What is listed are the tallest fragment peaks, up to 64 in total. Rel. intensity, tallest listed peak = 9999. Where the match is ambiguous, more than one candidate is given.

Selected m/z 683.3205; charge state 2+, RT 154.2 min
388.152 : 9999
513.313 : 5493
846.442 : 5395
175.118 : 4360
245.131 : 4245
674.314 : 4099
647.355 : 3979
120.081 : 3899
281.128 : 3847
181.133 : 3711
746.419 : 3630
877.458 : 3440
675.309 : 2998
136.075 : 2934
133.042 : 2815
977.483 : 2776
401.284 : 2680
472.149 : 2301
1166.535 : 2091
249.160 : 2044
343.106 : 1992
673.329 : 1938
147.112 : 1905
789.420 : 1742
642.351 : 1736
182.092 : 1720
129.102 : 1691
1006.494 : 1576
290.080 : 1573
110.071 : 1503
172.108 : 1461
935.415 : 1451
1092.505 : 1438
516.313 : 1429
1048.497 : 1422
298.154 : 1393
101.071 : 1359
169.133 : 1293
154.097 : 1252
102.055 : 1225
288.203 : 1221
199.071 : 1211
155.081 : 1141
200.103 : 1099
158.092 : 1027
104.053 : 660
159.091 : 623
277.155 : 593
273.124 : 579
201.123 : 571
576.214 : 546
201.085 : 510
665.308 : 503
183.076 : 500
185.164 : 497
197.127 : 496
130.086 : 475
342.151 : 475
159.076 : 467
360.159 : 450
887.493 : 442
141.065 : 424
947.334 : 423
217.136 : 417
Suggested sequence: QAC[Carbamidomethyl]EMVMDILR (confidence 99%)
Modified residues: carbamidomethylation on C3; From protein: Far upstream element-binding protein 2 (KHSRP, Q92945); Residues: 294-304; Observed mass: 1364.626 Da
Peak assignments: 175.118 = y(1) | 674.314 = parent-H2O 2+ | 647.355 = y(5) | 746.419 = y(6) | 877.458 = y(7) | 133.042 = imm. C(cam) | 401.284 = y(3) | 472.149 = b(4)-NH3 | 1166.535 = y(9) | 343.106 = b(3)-NH3 | 182.092 = b(2)-H2O | 1006.494 = y(8) | 172.108 = a(2) | 516.313 = y(4) | 101.071 = a(1) | 102.055 = imm. E | 288.203 = y(2) | 200.103 = b(2) | 158.092 = y(1)-NH3 | 104.053 = imm. M | 183.076 = b(2)-NH3 | 360.159 = internal-EMV | 947.334 = b(8)-H2O

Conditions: Sample origin: Homo sapiens. Recorded for this sample: strain: K562; treatment: none (nuclear proteome); extract: nuclear extract, FASP digest; method: label-free, SAX fractionation; fraction: SAX pH 6. Ions fragmented via HCD.